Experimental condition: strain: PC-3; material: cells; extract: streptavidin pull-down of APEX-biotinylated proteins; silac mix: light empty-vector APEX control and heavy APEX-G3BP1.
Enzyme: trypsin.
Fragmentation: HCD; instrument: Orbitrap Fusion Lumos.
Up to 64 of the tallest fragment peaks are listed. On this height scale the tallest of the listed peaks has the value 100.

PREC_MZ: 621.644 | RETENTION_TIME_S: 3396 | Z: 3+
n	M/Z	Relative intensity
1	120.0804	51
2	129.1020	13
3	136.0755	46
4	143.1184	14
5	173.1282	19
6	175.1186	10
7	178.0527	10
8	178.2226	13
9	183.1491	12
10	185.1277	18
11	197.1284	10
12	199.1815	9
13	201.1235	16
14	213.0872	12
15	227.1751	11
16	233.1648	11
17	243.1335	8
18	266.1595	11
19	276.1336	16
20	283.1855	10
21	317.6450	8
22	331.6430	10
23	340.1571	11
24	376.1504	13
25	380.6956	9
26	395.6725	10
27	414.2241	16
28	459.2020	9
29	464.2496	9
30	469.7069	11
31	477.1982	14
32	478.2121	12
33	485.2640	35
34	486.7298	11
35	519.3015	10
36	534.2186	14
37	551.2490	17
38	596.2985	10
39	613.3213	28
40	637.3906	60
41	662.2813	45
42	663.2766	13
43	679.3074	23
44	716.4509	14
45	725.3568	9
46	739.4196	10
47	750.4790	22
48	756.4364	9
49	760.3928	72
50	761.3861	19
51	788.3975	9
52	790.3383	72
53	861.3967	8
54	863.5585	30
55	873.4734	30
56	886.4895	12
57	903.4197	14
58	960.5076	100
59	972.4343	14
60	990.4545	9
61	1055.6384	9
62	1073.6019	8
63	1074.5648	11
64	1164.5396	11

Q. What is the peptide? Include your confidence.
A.
  DPYTGQQISLFQAMQK(+8.01): 95%

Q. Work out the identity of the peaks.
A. 283.1855 is y2 | 414.2241 is y3 | 485.2640 is y4 | 243.1335 is y4++ | 613.3213 is y5 | 760.3928 is y6 | 380.6956 is y6++ | 873.4734 is y7 | 960.5076 is y8 | 213.0872 is b2 | 376.1504 is b3 | 477.1982 is b4 | 534.2186 is b5 | 662.2813 is b6 | 790.3383 is b7 | 903.4197 is b8 | 990.4545 is b9 | 266.1595 is y2-NH3 | 596.2985 is y5-NH3 | 972.4343 is b9-H2O | 173.1282 is int. IS-CO | 201.1235 is int. IS | 276.1336 is int. FQ | 459.2020 is int. QAMQ | 478.2121 is int. FQAM | 120.0804 is immonium F | 136.0755 is immonium Y

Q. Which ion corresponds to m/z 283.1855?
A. m/z 283.1855 is identified as y2, representing the last 2 residues (QK), charge 1+.

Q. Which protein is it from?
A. Plectin (PLEC, Q15149), residues 2916 to 2931; it is shared, with other genes numbering 1.

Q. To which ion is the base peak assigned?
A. m/z 960.5076 is identified as y8, representing the last 8 residues (SLFQAMQK), charge 1+.

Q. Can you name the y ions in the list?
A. y2, y3, y4, y5, y6, y7 and y8.